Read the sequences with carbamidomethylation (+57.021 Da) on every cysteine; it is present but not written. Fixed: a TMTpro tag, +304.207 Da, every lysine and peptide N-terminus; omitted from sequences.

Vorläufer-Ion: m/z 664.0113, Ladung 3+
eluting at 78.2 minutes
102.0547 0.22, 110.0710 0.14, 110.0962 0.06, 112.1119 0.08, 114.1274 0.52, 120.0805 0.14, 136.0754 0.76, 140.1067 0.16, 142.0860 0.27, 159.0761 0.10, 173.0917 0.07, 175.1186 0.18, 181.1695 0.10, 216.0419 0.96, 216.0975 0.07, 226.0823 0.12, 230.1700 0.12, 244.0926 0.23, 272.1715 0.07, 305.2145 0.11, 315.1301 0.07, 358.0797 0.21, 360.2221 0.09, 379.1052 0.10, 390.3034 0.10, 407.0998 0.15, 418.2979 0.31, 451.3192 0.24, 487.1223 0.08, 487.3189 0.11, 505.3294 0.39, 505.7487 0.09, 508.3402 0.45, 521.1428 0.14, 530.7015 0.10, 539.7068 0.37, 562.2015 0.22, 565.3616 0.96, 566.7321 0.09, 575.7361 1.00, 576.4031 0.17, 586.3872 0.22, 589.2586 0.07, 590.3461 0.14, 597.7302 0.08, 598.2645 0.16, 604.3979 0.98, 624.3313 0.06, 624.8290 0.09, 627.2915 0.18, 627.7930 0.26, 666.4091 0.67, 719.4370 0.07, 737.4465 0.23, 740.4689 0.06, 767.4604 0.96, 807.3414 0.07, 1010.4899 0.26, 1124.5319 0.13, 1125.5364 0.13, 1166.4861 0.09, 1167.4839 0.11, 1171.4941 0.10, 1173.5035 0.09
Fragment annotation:
451.32: y(1) +K
508.34: y(2) +G
565.36: y(3) +G
666.41: y(4) +T
737.45: y(5) +A
418.30: b(1) +I
505.33: b(2) +S
604.40: b(3) +V
767.46: b(4) +Y
1010.49: b(5) +Y[Phospho]
1124.53: b(6) +N
719.44: y(5)-H2O
360.22: y(5)-H2O++
487.32: b(2)-H2O
586.39: b(3)-H2O
390.30: a(1)
576.40: a(3)
159.08: internal-TG
173.09: internal-AT
216.10: internal-TGG
226.08: internal-NE-H2O
244.09: internal-NE
315.13: internal-NEA
358.08: internal-Y[Phospho]N
379.11: internal-YY[Phospho]-CO
407.10: internal-YY[Phospho]
487.12: internal-Y[Phospho]NE
521.14: internal-YY[Phospho]N
102.05: E immonium
136.08: Y immonium
216.04: Y(ph) immonium
305.21: tag ion
1125.54: b(6) isotope
Peptide: ISVYY[Phospho]NEATGGK
How sure: very strong, 99%
Modifications: phosphorylation on Y5; Elemental formula: C74[13C]14H139N16[15N]4O29P; Calculated monoisotopic mass: 1989.0106 Da; Precursor error: +0.8 ppm; Protein: Tubulin beta chain (TUBB, P07437); Position in protein: 47-58; Protein's organism: Homo sapiens; Neutral mass: 1989.012 Da

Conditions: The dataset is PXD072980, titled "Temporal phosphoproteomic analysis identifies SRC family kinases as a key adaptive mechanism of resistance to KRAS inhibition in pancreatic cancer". The biological material was derived from Homo sapiens. Sample details: strain: Panc 04.03; material: pancreatic cancer cells. The proteins had been digested by trypsin. MS instrument: Orbitrap Exploris 480 | fragmentation: HCD.